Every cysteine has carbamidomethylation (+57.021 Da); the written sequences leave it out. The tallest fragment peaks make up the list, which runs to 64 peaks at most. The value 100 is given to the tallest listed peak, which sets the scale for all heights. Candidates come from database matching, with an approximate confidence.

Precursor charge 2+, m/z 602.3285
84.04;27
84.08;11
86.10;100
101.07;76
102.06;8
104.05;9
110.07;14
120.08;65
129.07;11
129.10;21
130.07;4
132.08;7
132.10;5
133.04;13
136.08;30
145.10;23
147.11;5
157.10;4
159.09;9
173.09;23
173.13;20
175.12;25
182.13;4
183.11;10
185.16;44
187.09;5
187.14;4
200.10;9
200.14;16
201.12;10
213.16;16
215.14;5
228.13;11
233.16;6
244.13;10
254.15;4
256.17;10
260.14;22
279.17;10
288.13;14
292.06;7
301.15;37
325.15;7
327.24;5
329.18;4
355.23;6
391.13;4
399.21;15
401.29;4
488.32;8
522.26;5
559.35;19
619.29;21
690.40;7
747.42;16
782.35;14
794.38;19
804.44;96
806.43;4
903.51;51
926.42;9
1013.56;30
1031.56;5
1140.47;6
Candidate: TAQVGGMASLIR, probability 99%
Modifications: none | Matched intensity: 59% | Bonds covered: 9 of 11 | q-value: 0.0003 | Species: Nematostella vectensis | Measured neutral mass: 1202.642 Da | Order not shown by the fragments: T1-A2
Identified fragments:
ion	m/z
immonium Q-NH3	84.04
immonium L/I	86.10
immonium Q	101.07
immonium M	104.05
internal VG-CO	129.10
a2	145.10
internal VG	157.10
b2	173.09
internal SL-CO	173.13
y1	175.12
internal SL-H2O	183.11
internal AQ	200.10
internal QV-CO	200.14
internal SL	201.12
internal QV	228.13
b3	301.15
y3	401.29
y4	488.32
y5	559.35
y6	690.40
y7	747.42
y8	804.44
y9	903.51
y10-H2O	1013.56
y10	1031.56

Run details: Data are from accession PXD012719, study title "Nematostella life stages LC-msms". The biological material was derived from Nematostella vectensis. enzyme=trypsin. The data come from Q Exactive. Fragments with a clear isotope pattern were recalculated as singly charged ions.